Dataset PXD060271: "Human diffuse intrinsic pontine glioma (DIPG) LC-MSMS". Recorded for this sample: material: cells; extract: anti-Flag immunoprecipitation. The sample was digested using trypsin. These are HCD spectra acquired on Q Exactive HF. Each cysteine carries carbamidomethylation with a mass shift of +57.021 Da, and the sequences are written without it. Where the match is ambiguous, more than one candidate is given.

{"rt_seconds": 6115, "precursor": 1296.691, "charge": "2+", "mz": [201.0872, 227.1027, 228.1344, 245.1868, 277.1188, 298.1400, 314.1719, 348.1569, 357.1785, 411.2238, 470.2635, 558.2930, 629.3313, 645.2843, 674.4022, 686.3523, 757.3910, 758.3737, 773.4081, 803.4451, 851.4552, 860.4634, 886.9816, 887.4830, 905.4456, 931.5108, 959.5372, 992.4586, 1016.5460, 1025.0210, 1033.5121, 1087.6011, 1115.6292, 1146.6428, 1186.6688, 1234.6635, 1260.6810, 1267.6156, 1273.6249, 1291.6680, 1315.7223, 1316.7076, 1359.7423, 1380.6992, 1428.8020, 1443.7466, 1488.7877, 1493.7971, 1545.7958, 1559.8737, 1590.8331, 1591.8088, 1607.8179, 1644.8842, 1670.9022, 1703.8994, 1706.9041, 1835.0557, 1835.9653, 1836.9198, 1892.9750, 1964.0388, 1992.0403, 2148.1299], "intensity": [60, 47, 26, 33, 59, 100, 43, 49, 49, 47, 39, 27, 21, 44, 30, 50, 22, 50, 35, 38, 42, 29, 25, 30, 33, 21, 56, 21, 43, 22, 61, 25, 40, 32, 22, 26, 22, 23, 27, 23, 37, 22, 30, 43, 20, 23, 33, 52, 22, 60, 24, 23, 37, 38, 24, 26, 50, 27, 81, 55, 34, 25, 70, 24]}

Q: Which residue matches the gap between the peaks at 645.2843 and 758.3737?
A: The two peaks differ by 113.0894; this matches leucine or isoleucine (L/I), residue mass 113.0841.

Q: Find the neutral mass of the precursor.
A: By the relation M = (m/z − 1.00728) × 2, M is 2591.367 Da.

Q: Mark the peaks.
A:
228.1344 → int GVA
245.1868 → y2
277.1188 → b2
298.1400 → int EAP
314.1719 → int EAL
348.1569 → b3
357.1785 → int GVAE
411.2238 → int PEAL
558.2930 → int PEALF
645.2843 → b6
674.4022 → int PHLINV
686.3523 → int PEALFQ
758.3737 → b7
905.4456 → b8
1025.0210 → b19++
1033.5121 → b9
1267.6156 → b11
1380.6992 → b12
1493.7971 → b13
1559.8737 → y15
1607.8179 → b14
1670.9022 → y16-NH3
1706.9041 → b15
1835.9653 → b16
1892.9750 → b17
1964.0388 → a18
1992.0403 → b18
2148.1299 → b20

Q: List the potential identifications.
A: FEAPEALFQPHLINVEGVGVAELL
Certainty: confident

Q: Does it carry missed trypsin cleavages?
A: No site was missed.

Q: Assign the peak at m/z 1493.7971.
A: Peak m/z 1493.7971 -> b13: the first 13 residues (FEAPEALFQPHLI), charge 1+.

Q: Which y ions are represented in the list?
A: y2 and y15.